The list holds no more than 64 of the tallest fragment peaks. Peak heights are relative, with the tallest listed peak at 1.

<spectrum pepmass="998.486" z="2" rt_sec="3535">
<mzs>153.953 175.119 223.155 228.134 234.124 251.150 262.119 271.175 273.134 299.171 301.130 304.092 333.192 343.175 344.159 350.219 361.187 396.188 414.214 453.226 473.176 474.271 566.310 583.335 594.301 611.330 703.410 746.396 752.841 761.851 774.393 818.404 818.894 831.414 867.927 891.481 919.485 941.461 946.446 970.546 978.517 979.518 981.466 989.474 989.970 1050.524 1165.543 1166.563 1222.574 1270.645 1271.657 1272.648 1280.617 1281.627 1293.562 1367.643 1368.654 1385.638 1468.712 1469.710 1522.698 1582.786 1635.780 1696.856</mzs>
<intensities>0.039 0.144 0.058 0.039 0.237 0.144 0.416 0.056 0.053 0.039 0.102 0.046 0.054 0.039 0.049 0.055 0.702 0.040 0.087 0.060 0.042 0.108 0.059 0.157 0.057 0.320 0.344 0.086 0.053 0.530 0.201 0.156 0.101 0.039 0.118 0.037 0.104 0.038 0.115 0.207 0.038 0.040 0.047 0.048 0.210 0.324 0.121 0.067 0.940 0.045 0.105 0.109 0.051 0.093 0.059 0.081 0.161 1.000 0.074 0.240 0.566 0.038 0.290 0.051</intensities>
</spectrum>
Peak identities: y1 +R (175.12) | y6 (703.41) | y8 +TD (919.49) | y9 +M (1050.52) | y10 +D (1165.54) | y11 +G (1222.57) | y12 +Y (1385.64) | y13 +H (1522.70) | y13 2+ (761.85) | y14 +L (1635.78) | y15 2+ +V (867.93) | y16 2+ +F (941.46) | b2 +NF (262.12) | b3 +V (361.19) | b4 +L (474.27) | b5 +H (611.33) | b6 +Y (774.39) | b7 +G (831.41) | b8 +D (946.45) | b11 +MTD (1293.56) | y2-NH3 (271.18) | y13-H2O 2+ (752.84) | b3-H2O (343.18) | b3-NH3 (344.16) | b5-NH3 (594.30) | a2 (234.12) | a3 (333.19) | a5 (583.34) | a6 (746.40) | parent-H2O 2+ (989.47) | parent-NH3 2+ (989.97) | int(LH-CO) (223.16) | int(NL) (228.13) | int(LH) (251.15) | int(HY-CO) (273.13) | int(HY) (301.13) | int(VLH) (350.22) | int(LHY) (414.21) | int(HYGD) (473.18)
Top hit: NFVLHYGDMTDSTNLIR
Certainty: very high, 99%
Chemical formula: C87H134N24O28S
Cleavages seen: 11 of 16
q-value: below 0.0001
Source protein: GDP-mannose 4,6-dehydratase (gmd, A0A1H4MB17)
Location: 56-72
Precursor neutral mass: 1994.957 Da
Order taken from the database: T10-D11, S12-I16

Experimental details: Sample origin: Maribacter sp. MAR_2009_72. Recorded for this sample: strain: MAR_2009_72 (DSM 29384); material: cells; medium: HaHa_100V with 0.3 g/L casamino acids; treatment: galactose; dose: 2 g/L; time: harvest at OD600 0.25. Proteins were proteolysed with trypsin. The mass spectrometer used was Q Exactive HF, with HCD as the fragmentation method.